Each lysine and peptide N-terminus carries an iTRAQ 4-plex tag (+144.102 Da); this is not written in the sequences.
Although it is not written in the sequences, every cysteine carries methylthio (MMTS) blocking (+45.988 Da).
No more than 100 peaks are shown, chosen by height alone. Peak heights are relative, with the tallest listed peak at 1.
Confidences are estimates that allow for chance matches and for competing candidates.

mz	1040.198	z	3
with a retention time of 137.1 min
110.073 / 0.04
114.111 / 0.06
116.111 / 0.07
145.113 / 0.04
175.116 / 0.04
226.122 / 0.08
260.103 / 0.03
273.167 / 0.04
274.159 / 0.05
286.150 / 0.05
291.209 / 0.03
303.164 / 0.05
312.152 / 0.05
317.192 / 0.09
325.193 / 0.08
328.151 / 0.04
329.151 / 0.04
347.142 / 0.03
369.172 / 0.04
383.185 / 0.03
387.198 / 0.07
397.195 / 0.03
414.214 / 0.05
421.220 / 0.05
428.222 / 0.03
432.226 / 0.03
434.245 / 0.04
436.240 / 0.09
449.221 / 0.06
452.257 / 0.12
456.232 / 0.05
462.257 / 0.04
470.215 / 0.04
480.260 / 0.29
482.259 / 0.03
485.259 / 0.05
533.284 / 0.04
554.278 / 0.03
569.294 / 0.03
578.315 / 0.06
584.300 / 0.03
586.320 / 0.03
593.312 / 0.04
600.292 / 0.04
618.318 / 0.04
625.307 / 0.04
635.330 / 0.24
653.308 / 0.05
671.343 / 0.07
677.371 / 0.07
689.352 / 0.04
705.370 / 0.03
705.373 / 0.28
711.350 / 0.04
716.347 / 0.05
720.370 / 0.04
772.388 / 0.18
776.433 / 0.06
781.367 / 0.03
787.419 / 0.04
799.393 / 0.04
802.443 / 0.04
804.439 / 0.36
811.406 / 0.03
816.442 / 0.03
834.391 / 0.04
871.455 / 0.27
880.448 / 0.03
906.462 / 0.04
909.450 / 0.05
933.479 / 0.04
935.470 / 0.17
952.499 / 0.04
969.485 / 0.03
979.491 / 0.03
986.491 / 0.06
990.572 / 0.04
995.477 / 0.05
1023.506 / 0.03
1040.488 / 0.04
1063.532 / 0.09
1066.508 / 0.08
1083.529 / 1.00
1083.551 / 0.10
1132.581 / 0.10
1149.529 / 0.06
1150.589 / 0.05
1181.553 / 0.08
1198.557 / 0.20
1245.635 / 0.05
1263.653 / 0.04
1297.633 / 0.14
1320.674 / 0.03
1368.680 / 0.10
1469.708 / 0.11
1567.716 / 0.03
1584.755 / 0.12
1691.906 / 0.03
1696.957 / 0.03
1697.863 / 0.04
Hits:
#1 ATYPQVMQSLGTLDTAVDPDVHGFQQR (firm)
Modifications: only the fixed ones
Molecular formula: C133[13C]3H212N37[15N]O44S
Explained intensity: 64%
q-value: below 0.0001
Measured neutral mass: 3117.572 Da
Peak identities: y1 = 175.12; y4 = 578.32; y5 = 635.33; y6 = 772.39; y7 = 871.46; y7^2+ = 436.24; y8 = 986.49; y9 = 1083.53; y10 = 1198.56; y11 = 1297.63; y12 = 1368.68; y13 = 1469.71; y14 = 1584.76; b2 = 317.19; b3 = 480.26; b5 = 705.37; b6 = 804.44; b7 = 935.47; b8 = 1063.53; b9 = 1150.59; b10 = 1263.65; b11 = 1320.67; y2-NH3 = 286.15; y3-NH3 = 414.21; y9-NH3 = 1066.51; y10-NH3 = 1181.55; y14-NH3 = 1567.72; y21-NH3^2+ = 1149.53; b3-H2O = 462.26; b6-NH3 = 787.42; b9-H2O = 1132.58; b10-H2O = 1245.64; a3 = 452.26; a5 = 677.37; int(PQVM) = 456.23; int(HGFQ) = 470.22; int(PDVHGF) = 653.31; Imm-H = 110.07; tag reporter = 114.11; tag reporter = 116.11

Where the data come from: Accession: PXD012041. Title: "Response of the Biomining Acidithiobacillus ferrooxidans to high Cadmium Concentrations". Species sampled: Acidithiobacillus ferrooxidans ATCC 53993. The study asks how the biomining acidophile Acidithiobacillus ferrooxidans ATCC 53993 copes with high cadmium concentrations. Cells grown without cadmium, cells adapted to 100 mM CdSO4 and cells given a 60 min shock in 75 mM CdSO4 were compared by iTRAQ 4-plex quantitative proteomics. The three labelled samples were pooled into one mix, which was injected three times as technical replicates. Recorded for this sample: strain: ATCC 53993; material: cells; itraq mix: control (114), adapted to 100 mM CdSO4 (115), 60 min shock in 75 mM CdSO4 (116). Proteolytic enzyme: trypsin. The instrument used was TripleTOF 5600.